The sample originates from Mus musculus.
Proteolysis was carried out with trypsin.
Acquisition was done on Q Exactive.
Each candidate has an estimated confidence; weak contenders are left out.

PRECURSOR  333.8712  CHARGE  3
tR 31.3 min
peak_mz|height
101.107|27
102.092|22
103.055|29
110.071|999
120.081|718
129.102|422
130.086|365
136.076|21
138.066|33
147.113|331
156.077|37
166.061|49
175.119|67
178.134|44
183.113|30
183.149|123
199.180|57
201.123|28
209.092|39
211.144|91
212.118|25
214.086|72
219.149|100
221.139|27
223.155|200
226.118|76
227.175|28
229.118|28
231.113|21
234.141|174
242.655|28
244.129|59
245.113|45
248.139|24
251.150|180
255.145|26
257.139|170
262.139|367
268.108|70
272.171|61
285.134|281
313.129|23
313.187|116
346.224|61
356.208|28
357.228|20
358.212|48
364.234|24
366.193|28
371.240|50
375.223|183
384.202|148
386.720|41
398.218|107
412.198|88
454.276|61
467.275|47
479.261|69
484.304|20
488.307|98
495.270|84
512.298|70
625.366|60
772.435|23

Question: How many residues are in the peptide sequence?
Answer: Residues: 8.

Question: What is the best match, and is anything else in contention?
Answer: KVFHILDK
Assignment confidence: confident

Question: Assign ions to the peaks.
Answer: 101.11 (a1) | 110.07 (imm. H) | 120.08 (imm. F) | 129.10 (y1-H2O) | 130.09 (y1-NH3) | 147.11 (y1) | 199.18 (IL-CO internal) | 201.12 (LD-CO internal) | 211.14 (b2-NH3) | 223.16 (HI-CO internal) | 227.18 (IL internal) | 229.12 (LD internal) | 244.13 (y2-H2O) | 245.11 (y2-NH3) | 248.14 (b4-NH3 2+) | 251.15 (HI internal) | 257.14 (FH-CO internal) | 262.14 (y2) | 285.13 (FH internal) | 313.19 (y5 2+) | 357.23 (b3-H2O) | 358.21 (b3-NH3) | 364.23 (HIL internal) | 375.22 (y3) | 384.20 (VFH internal) | 386.72 (y6 2+) | 398.22 (FHI internal) | 479.26 (HILD internal) | 484.30 (a4) | 488.31 (y4) | 495.27 (b4-NH3) | 512.30 (b4) | 625.37 (y5) | 772.44 (y6)